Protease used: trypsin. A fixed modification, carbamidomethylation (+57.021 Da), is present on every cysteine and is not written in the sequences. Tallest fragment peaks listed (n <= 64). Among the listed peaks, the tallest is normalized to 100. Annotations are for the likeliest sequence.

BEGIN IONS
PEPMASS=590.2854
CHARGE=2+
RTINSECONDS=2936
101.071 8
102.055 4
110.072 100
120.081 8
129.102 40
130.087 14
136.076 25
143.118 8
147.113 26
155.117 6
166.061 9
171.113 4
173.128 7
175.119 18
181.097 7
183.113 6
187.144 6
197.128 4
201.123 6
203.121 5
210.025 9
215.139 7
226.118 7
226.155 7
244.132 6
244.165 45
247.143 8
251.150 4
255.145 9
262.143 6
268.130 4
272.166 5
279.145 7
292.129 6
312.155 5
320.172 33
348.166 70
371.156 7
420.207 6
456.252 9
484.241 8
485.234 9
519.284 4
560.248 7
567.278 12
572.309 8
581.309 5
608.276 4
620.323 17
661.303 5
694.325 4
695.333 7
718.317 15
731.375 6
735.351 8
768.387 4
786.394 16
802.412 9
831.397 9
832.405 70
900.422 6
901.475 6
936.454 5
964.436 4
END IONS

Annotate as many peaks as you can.
m/z 147.113: y1
m/z 262.143: y2
m/z 519.284: y4
m/z 620.323: y5
m/z 171.113: b2
m/z 272.166: b3
m/z 560.248: b5
m/z 661.303: b6
m/z 129.102: y1-H2O
m/z 130.087: y1-NH3
m/z 244.132: y2-H2O
m/z 731.375: y6-NH3
m/z 900.422: b8-H2O
m/z 143.118: a2
m/z 244.165: a3
m/z 101.071: immonium Q
m/z 102.055: immonium E

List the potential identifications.
IGTCQTKEDK
Confidence: 98%